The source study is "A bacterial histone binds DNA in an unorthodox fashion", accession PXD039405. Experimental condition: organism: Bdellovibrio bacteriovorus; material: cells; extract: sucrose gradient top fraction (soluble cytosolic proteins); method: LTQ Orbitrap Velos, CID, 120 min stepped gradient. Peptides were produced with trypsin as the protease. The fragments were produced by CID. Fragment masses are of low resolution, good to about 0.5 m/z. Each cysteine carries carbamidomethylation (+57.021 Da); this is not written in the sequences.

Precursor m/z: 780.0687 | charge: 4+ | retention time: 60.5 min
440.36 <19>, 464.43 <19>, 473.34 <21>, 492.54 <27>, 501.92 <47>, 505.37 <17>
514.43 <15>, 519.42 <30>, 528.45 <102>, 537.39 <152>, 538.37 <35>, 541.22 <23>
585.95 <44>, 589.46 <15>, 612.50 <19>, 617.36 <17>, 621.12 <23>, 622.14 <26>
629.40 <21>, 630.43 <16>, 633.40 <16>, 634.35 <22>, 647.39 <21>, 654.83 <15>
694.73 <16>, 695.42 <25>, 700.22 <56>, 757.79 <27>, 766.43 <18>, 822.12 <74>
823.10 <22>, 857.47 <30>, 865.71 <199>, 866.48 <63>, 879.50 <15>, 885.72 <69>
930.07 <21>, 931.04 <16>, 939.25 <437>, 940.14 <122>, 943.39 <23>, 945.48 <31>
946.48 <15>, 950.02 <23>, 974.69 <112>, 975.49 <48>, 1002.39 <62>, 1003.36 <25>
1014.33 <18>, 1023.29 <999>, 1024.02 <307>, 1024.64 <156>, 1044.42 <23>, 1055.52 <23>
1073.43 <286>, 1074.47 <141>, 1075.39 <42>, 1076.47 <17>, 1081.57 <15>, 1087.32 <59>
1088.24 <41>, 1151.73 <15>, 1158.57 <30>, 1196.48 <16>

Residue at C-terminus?
K, lysine.

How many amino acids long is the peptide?
Residues: 28.

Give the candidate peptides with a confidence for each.
DAHEM[Oxidation]ESEGAPAFSEDTTDSDIHHSEEK 0.99

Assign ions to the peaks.
1023.29 is y(18)++; 939.25 is y(16)++; 1073.43 is b(10)+; 865.71 is y(15)++; 537.39 is b(10)++; 1074.47 is b(10)+ isotope; 974.69 is y(17)++; 528.45 is b(10)-H2O++; 822.12 is y(14)++; 1002.39 is b(9)+; 585.95 is b(11)++; 945.48 is b(8)+; 1003.36 is b(9)+ isotope; 473.34 is b(8)++; 629.40 is y(5)+; 946.48 is b(8)+ isotope

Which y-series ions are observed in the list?
y5, y14, y15, y16, y17 and y18.

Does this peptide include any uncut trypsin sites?
Count: 0.